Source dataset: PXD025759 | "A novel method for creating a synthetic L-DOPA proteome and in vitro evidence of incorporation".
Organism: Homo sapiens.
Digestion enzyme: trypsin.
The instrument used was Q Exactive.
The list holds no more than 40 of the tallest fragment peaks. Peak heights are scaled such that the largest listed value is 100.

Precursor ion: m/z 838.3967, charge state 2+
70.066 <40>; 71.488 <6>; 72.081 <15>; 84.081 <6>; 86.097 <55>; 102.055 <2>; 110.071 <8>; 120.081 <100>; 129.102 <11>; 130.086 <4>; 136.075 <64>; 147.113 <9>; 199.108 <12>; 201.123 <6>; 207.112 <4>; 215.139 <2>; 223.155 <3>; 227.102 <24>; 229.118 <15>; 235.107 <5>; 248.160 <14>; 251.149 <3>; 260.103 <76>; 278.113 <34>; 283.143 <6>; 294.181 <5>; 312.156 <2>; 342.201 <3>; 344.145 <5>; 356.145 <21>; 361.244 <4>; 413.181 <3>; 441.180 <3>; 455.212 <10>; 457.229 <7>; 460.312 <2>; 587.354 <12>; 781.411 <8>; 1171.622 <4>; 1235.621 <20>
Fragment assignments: 147.113 -> y1, 248.160 -> y2, 361.244 -> y3, 460.312 -> y4, 781.411 -> y7, 1235.621 -> y11, 278.113 -> b2, 441.180 -> b3, 129.102 -> y1-H2O, 130.086 -> y1-NH3, 1171.622 -> y11-CH4SO, 260.103 -> b2-H2O, 413.181 -> a3, 199.108 -> internal PE-CO, 201.123 -> internal EV-CO, 215.139 -> internal LT, 227.102 -> internal PE, 229.118 -> internal EV, 356.145 -> internal PEE, 455.212 -> internal PEEV, 70.066 -> imm P, 72.081 -> imm V, 84.081 -> imm K-NH3, 86.097 -> imm L/I, 102.055 -> imm E, 120.081 -> imm F, 136.075 -> imm Y
Sequences that fit:
- (+43.01)-SFYPEEVSSM(+15.99)VLTK | 90%
PTMs: carbamylation on the N-terminus and oxidation on M10
Precursor mass error: -1.3 ppm
Explained intensity: 89%
Cleavages seen: 7 of 13
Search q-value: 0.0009
Residues whose order the peaks leave open: S1-F2, P4-V7, S8-M10